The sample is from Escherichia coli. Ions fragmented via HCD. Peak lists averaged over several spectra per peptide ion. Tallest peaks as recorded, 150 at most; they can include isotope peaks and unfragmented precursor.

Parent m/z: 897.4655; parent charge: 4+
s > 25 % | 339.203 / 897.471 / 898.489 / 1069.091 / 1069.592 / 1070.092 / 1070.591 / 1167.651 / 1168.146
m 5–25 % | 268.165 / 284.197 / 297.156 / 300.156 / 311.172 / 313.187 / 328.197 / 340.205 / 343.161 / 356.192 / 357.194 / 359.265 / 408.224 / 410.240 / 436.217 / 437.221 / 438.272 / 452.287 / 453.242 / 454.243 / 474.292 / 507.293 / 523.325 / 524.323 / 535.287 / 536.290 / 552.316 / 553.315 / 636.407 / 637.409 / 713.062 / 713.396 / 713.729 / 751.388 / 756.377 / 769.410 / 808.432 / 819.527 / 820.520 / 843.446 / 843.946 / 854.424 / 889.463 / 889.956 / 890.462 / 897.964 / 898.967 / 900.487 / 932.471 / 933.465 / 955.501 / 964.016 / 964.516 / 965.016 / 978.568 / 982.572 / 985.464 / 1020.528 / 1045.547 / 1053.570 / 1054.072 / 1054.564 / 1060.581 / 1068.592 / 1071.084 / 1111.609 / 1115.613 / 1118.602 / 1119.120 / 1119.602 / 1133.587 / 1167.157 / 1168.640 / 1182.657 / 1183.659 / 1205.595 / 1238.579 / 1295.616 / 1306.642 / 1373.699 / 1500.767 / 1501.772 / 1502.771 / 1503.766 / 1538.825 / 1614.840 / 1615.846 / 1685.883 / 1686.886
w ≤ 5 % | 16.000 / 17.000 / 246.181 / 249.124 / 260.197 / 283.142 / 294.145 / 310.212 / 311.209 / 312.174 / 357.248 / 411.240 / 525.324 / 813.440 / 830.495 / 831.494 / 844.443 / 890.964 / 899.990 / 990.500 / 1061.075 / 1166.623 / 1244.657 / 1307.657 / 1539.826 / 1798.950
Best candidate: AIVVADEAYIEFC(+57.02)PQASLAGWLAEYPHLAILR (90%)
Chemical formula: C167H252N40O46S
Monoisotopic mass: 3585.8330 Da
Intensity explained: 14%
Bond coverage: 11 of 31
Species: Escherichia coli
Fragment annotation: 819.527: y7, 982.572: y8, 328.197: y8^3, 1111.609: y9, 1182.657: y10, 1538.825: y13, 1053.570: y19^2, 1133.587: y20^2, 284.197: b3, 769.410: b8, 932.471: b9, 1045.547: b10, 1500.767: y26-H2O^2, 751.388: b8-H2O, 897.471: p^4, 820.520: y7 M+1, 933.465: b9 M+1, 1054.072: y19^2 M+1, 1054.564: y19^2 M+2, 1183.659: y10 M+1, 1539.826: y13 M+1